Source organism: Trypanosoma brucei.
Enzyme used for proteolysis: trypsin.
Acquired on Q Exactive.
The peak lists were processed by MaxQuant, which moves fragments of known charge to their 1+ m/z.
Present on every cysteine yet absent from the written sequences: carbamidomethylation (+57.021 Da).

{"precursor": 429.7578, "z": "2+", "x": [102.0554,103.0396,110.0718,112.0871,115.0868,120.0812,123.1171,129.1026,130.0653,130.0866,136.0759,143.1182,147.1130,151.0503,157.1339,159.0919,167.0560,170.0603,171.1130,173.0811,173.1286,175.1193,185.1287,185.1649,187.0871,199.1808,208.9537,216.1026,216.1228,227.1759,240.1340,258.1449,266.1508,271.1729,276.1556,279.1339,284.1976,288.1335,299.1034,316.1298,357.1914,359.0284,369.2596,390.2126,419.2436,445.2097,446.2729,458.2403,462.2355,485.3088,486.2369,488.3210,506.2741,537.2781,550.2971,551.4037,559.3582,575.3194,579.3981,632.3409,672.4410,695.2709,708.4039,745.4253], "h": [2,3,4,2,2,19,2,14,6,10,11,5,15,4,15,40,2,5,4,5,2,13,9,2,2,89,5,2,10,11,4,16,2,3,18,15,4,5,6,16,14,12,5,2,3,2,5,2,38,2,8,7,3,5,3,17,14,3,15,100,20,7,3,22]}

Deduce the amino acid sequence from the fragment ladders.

For the precursor at m/z 429.7578 in charge state 2+, the neutral mass is 857.501 Da.

y series (read from the C-terminus; start 19.018, water plus a proton):
y1 147.1130: +128.0952 = K
y2 276.1556: +129.0426 = E
y3 462.2355: +186.0799 = W
y4 575.3194: +113.0839 = L/I
y5 632.3409: +57.0215 = G
y6 745.4253: +113.0844 = L/I
Going from the last y ion to the whole peptide (MH+): 113.08 = L/I

The b ladder begins at 1.007 (a proton) and is read from the N-terminus:
b2 227.1759: +226.1686 = perhaps L/I + L/I
b3 284.1976: +57.0217 = G

Sequence matched: LIGIWEK (theoretical mass 857.501 Da). The masses do not tell L from I, so that choice is not read from the ladders.

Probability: 99%
Assigned peaks: {"y5": 632.3409, "a2": 199.1808, "imm W": 159.0919, "y3": 462.2355, "y6": 745.4253, "y2": 276.1556, "internal-WE": 316.1298, "y2-H2O": 258.1449, "y1": 147.1130, "internal-GIW": 357.1914, "y1-H2O": 129.1026, "b2": 227.1759, "y1-NH3": 130.0866, "internal-GIWE": 486.2369, "internal-WE-CO": 288.1335, "internal-IG-CO": 143.1182, "internal-IG": 171.1130, "b3": 284.1976, "y4": 575.3194, "y3-NH3": 445.2097, "imm E": 102.0554}